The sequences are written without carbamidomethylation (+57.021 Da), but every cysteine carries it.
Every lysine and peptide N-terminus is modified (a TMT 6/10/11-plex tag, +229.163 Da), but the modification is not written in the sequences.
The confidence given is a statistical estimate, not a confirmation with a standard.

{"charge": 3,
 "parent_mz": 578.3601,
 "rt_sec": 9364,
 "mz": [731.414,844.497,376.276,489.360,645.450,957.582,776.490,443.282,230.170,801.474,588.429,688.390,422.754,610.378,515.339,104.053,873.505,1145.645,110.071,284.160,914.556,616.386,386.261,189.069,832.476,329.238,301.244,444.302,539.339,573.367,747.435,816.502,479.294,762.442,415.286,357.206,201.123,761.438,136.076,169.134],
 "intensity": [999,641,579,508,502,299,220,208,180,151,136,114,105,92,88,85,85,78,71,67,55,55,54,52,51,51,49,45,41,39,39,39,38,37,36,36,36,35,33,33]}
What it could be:
1) TLATDILMGVLK 0.99
Mods: only the fixed ones
Molecular formula: C73[13C]8H143N15[15N]2O21S
Calculated monoisotopic mass: 1732.0574 Da
Backbone bonds with an ion: 10 of 11
Protein match: RNA helicase (DHX15, A0ABI7YXM1)
Residues: 358-369
Neutral mass: 1732.058 Da
Assignments: immonium M (104.053), int. MG (189.069), cleaved tag (230.170), y1 (376.276), b2 (444.302), y2 (489.360), b3 (515.339), y3 (588.429), b4 (616.386), y4 (645.450), b5 (731.414), y5 (776.490), a6 (816.502), b6 (844.497), b7 (957.582), b9 (1145.645)

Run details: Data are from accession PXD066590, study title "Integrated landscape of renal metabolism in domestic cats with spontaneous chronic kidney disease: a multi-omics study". The analysed material came from Felis catus. The sample: material: kidney medulla. The protein sample was treated with trypsin for digestion. Acquired on Orbitrap Fusion Lumos.